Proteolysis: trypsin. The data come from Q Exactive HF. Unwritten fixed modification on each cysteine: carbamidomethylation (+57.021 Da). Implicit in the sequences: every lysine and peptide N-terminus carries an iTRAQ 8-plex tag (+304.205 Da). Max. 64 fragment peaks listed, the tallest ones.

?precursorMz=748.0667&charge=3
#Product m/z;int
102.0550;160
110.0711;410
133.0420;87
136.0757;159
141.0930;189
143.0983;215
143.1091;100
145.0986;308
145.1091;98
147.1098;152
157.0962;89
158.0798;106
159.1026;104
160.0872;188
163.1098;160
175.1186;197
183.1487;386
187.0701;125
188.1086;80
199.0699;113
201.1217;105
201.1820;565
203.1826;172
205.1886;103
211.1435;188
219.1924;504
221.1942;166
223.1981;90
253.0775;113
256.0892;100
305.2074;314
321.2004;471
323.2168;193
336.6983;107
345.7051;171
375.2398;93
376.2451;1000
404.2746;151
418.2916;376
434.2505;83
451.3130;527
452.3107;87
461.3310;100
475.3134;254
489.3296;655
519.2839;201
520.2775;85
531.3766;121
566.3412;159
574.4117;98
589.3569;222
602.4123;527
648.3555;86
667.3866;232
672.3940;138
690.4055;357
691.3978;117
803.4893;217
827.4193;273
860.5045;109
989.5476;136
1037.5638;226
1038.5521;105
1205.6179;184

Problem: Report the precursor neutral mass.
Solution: In daltons, 2241.178, from (m/z − 1.00728) × 3.

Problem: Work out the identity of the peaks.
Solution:
451.3130: y1
566.3412: y2
667.3866: y3
827.4193: y4
1037.5638: y6
519.2839: y6(2+)
376.2451: b1
475.3134: b2
589.3569: b3
690.4055: b4
803.4893: b5
860.5045: b6
989.5476: b7
1205.6179: b9
672.3940: b4-18
102.0550: imm. E
133.0420: imm. C(cam)
305.2074: tag ion

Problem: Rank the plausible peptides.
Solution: AVNTIGESEPLCTDK (very high, 99%)

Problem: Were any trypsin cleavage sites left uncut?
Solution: Missed cleavages: none.